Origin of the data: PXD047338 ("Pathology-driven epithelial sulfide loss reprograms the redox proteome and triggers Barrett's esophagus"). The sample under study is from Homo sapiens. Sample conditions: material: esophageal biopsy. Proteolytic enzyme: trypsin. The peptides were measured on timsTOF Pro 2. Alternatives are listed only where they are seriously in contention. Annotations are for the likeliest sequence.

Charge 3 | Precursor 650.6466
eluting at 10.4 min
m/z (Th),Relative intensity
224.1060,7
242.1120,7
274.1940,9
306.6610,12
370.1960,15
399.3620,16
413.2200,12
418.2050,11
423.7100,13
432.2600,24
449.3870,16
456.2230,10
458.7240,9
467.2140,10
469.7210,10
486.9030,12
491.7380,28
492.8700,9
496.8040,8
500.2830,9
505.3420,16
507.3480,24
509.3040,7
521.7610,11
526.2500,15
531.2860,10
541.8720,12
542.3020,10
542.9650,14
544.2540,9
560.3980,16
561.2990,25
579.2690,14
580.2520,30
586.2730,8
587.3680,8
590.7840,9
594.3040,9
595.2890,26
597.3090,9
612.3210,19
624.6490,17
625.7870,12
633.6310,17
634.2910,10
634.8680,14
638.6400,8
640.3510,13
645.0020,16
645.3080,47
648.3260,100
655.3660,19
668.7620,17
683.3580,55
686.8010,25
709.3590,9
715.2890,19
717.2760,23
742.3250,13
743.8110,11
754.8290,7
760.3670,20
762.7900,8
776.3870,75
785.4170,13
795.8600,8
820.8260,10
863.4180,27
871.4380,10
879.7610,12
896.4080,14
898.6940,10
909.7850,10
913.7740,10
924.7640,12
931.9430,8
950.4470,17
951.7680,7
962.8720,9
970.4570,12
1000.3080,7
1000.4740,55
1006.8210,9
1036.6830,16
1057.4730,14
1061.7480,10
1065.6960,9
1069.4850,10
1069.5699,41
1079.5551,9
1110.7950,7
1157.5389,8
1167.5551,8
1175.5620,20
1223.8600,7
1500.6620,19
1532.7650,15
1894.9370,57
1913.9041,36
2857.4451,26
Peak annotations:
  432.2600 y4
  561.2990 y5 +E
  648.3260 y6 +S
  776.3870 y7 +Q
  863.4180 y8 +S
  950.4470 y9 +S
  634.2910 y12++ +TSE
  413.2200 b3 +RQQ
  612.3210 b5 +QA
  306.6610 b5++
  683.3580 b6 +A
  871.4380 b8 +TS
  1000.4740 b9 +E
  544.2540 b10++ +S
  467.2140 y9-NH3++
  625.7870 y12-NH3++
  760.3670 y15-H2O++
  594.3040 b5-H2O
  595.2890 b5-NH3
  491.7380 b9-H2O++
  1069.4850 b10-H2O
  1157.5389 b11-NH3
  579.2690 b11-NH3++
  686.8010 b13-NH3++
  1500.6620 b14-H2O
Sequence: RQQQAATSESSQSEASVR - 0.99
PTMs: none | Elemental formula: C75H128N28O33 | Monoisotopic mass: 1948.9199 Da | Precursor mass error: -1.0 ppm | Explained intensity: 38% | Bond coverage: 10 of 17 | Source protein: E3 ubiquitin-protein ligase HUWE1 (HUWE1, Q7Z6Z7) | Residues: 3787-3804 | Protein's organism: Homo sapiens | Observed mass: 1948.918 Da | Residues the ladder does not order: R1-Q3, Q4-A5, T7-S8, A15-R18